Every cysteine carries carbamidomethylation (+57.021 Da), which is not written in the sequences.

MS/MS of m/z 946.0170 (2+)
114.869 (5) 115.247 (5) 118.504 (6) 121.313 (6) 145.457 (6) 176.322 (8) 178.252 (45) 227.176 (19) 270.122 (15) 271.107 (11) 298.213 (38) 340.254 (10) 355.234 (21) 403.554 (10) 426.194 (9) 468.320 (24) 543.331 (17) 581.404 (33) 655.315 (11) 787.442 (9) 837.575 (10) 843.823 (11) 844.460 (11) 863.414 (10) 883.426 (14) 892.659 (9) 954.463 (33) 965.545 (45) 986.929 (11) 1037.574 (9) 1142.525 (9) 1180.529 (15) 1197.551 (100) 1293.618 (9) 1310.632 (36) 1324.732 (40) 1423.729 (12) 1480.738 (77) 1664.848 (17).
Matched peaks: 655.315 y6; 883.426 y8 +LD; 954.463 y9 +A; 1197.551 y11 +NE; 1310.632 y12 +I; 1423.729 y13 +L; 1480.738 y14 +G; 1664.848 y16 +AI; 227.176 b2 +IL; 298.213 b3 +A; 468.320 b5 +IG; 581.404 b6 +L; 1180.529 y11-NH3; 1293.618 y12-NH3; 355.234 internal-LAIG
Proposed peptide: ILAIGLINEALDEGDAQK[+8.0142] [almost certain, 99%]
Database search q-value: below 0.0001
Protein match: Ras GTPase-activating-like protein IQGAP1 (IQGAP1, P46940)
Stretches of unproven order: N8-E9, L11-D12, E13-K18

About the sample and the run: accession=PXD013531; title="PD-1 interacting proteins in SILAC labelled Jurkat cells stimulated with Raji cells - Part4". The specimen is from Homo sapiens. Sample conditions: strain: Jurkat T cells with heavy-labelled Raji B cells; material: PD-1-OST affinity-purified complexes from cell lysate; extract: Strep-Tactin affinity purification. The digest was prepared with trypsin. Instrument used: Orbitrap Fusion Lumos. Multiply charged fragments may be listed at their singly charged m/z, since the data were charge-deconvoluted.